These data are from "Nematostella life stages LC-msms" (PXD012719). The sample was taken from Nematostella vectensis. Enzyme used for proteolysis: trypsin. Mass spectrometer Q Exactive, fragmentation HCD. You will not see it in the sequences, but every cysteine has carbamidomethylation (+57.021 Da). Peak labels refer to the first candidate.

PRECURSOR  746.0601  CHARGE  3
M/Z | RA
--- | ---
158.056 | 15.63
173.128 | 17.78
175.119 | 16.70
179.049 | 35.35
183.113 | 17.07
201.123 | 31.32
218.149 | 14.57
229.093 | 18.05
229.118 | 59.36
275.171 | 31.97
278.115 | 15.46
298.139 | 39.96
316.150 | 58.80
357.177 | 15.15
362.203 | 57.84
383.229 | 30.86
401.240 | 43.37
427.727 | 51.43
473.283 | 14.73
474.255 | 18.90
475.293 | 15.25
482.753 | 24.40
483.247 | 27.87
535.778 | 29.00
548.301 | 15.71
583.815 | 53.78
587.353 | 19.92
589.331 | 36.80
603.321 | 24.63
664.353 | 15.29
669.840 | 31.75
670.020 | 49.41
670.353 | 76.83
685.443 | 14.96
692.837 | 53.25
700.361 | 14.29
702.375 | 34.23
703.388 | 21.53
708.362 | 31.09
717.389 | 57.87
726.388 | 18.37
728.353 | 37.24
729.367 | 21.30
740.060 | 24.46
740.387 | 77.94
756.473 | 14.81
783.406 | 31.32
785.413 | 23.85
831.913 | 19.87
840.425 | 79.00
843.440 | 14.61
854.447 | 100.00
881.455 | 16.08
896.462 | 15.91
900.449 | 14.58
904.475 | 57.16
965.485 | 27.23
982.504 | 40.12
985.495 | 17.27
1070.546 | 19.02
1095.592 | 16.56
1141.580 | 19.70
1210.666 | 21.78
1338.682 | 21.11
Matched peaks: 218.149 is y2, 275.171 is y3, 362.203 is y4, 475.293 is y5, 589.331 is y6, 717.389 is y7, 854.447 is y8, 427.727 is y8²⁺, 982.504 is y9, 1095.592 is y10, 548.301 is y10²⁺, 583.815 is y11²⁺, 1338.682 is y13, 669.840 is y13²⁺, 726.388 is y14²⁺, 783.406 is y15²⁺, 840.425 is y16²⁺, 904.475 is y17²⁺, 670.020 is y19³⁺, 708.362 is y20³⁺, 229.118 is b2, 316.150 is b3, 785.413 is b7, 1070.546 is b10, 535.778 is b10²⁺, 1141.580 is b11, 881.455 is b16²⁺, 700.361 is y7-NH3, 965.485 is y9-NH3, 482.753 is y9-H2O²⁺, 483.247 is y9-NH3²⁺, 831.913 is y16-NH3²⁺, 298.139 is b3-H2O, 201.123 is a2, 740.060 is precursor-H2O³⁺, 740.387 is precursor-NH3³⁺, 229.093 is int. NN, 357.177 is int. IGDA, 670.353 is y19³⁺+i
Ranking: {"LDSLKNNIGDALQHQNISGAK": "secure"}
Formula: C94H158N30O33; Monoisotopic mass: 2235.1608 Da; Error: -1.0 ppm; Matched intensity: 72%; Protein match: Vinculin (NEMVEDRAFT_v1g245872, A7SKI3); Protein positions: 356-376; Organism: Nematostella vectensis; Neutral mass: 2235.158 Da; Order not shown by the fragments: G9-D10, A20-K21